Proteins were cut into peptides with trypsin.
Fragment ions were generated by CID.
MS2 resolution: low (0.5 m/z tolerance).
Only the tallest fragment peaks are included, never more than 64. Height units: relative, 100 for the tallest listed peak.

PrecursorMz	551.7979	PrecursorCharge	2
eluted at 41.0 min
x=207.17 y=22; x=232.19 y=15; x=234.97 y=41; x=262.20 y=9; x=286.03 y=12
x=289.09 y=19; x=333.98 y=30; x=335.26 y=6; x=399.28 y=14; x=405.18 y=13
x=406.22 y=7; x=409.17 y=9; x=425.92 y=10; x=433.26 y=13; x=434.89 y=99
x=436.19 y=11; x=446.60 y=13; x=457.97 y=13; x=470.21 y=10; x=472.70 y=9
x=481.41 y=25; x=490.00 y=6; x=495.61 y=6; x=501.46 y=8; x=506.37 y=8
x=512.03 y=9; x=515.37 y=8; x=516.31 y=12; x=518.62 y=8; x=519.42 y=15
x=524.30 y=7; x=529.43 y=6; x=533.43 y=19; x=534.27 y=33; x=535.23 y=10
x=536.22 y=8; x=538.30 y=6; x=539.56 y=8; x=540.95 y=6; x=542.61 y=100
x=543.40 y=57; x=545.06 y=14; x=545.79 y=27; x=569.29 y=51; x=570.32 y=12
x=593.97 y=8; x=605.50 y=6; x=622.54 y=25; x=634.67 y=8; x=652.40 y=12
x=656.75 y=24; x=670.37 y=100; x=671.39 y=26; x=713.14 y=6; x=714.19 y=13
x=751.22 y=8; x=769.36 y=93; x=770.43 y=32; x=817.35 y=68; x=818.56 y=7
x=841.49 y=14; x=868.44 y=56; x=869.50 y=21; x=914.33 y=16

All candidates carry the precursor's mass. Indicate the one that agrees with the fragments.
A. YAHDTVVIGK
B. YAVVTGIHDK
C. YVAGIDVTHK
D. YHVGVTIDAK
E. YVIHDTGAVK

YAVVTGIHDK (B).

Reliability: almost certain
Assignments: a(2) at 207.17; b(2) at 234.97; y(2) at 262.20; y(3) at 399.28; a(4) at 405.18; b(4) at 433.26; y(8)++ at 434.89; y(9)++ at 470.21; b(5)-H2O at 516.31; b(5) at 534.27; b(5) isotope at 535.23; prec-H2O++ at 542.61; y(5) at 569.29; y(5) isotope at 570.32; y(6) at 670.37; y(6) isotope at 671.39; y(7) at 769.36; y(7) isotope at 770.43; b(8) at 841.49; y(8) at 868.44; y(8) isotope at 869.50